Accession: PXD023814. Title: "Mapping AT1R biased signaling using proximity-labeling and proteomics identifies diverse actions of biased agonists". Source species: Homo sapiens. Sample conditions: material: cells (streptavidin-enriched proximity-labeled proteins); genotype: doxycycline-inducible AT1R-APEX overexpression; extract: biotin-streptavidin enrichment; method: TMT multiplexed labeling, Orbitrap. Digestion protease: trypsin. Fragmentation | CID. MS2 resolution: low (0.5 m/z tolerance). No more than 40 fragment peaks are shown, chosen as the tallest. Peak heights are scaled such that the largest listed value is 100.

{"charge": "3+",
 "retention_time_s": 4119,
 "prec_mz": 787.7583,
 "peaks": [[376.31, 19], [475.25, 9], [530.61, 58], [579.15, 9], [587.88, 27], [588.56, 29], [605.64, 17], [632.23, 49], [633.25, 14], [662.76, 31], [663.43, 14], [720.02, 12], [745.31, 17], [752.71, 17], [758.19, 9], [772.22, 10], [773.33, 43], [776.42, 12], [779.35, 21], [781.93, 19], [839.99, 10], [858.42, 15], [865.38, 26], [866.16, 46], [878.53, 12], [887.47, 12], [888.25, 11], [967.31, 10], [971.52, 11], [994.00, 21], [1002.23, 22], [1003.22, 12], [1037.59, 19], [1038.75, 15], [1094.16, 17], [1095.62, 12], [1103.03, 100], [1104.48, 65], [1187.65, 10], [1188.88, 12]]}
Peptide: no peptide assigned